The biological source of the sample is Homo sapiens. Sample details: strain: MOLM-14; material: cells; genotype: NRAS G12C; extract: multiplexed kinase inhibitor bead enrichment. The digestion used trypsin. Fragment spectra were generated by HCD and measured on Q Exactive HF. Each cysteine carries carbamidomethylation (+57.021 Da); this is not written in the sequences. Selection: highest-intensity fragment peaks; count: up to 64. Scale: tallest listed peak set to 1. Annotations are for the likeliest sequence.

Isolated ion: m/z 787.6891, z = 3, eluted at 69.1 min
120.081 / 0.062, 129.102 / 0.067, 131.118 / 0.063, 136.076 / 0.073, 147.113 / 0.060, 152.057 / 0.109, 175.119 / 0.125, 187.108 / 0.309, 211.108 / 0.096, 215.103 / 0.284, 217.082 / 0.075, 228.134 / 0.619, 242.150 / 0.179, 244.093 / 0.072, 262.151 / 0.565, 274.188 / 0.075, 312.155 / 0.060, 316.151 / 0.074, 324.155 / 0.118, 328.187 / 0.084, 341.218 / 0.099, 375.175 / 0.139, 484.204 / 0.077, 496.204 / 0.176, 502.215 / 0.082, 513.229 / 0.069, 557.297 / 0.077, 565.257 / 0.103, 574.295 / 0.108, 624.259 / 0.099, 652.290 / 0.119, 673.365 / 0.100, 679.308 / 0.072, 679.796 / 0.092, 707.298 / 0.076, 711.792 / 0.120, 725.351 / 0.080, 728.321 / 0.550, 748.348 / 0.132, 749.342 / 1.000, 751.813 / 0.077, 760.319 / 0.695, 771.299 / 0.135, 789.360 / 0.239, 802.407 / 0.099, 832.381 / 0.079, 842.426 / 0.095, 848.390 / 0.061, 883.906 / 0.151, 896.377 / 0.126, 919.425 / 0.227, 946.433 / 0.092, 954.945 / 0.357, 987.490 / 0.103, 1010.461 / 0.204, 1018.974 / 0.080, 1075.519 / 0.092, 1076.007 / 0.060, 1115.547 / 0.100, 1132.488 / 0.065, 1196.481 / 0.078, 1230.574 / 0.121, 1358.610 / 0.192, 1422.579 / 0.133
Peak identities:
175.119: y1
187.108: int. VD-CO
211.108: b2-NH3
215.103: int. VD
217.082: int. SE
228.134: b2
242.150: int. QI
244.093: int. DQ
262.151: y2
316.151: int. SEV
324.155: int. PPE
341.218: b3
375.175: y7^2+
496.204: int. PPEGD
557.297: b5
565.257: y5
624.259: int. PPEGDQ
652.290: y6
679.796: y13-CH4SO^2+
711.792: y13^2+
728.321: y14-CH4SO^2+
749.342: y7
751.813: y14-NH3^2+
760.319: y14^2+
832.381: y8-CH4SO
842.426: b8
896.377: y8
1132.488: y11-CH4SO
1196.481: y11
1422.579: y13
Shortlist:
* VQISEVDAPPEGDQM[Oxidation]PSSTDSR	confident
Modified residues: oxidation on M15
Mass error: +0.7 ppm
Backbone bonds with an ion: 12 of 21
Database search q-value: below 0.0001
Protein: Ras association domain-containing protein 2 (RASSF2, P50749)
Residues: 107-128